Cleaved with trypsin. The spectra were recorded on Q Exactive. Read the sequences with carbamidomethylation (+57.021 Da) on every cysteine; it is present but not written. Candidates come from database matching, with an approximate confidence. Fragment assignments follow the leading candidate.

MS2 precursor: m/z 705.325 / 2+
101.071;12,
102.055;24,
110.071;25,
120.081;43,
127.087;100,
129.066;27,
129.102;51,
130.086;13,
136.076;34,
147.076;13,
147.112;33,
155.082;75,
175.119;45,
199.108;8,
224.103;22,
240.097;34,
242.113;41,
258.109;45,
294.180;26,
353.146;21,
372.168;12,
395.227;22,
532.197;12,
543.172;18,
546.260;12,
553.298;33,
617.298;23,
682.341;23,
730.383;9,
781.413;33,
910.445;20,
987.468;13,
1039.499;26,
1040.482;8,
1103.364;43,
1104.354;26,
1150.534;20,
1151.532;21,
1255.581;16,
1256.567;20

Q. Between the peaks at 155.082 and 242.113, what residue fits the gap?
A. The match is serine (S): gap 87.031, residue mass 87.032.

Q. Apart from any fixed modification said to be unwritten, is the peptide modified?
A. Nope.

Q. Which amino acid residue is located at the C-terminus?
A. K = lysine.

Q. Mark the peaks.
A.
  147.11 y1 +K
  294.18 y2 +F
  395.23 y3 +T
  553.30 y5 +SA
  682.34 y6 +E
  781.41 y7 +V
  910.45 y8 +E
  1039.50 y9 +E
  1255.58 y11 +SE
  155.08 b2 +GP
  242.11 b3 +S
  129.10 y1-H2O
  130.09 y1-NH3
  1150.53 y10-H2O
  1151.53 y10-NH3
  224.10 b3-H2O
  353.15 b4-H2O
  127.09 a2
  102.06 immonium E
  120.08 immonium F

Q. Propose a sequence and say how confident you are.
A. {"GPSEEEVESATFK": 0.99}

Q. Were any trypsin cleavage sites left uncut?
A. None were missed.

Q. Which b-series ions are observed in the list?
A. b2 and b3.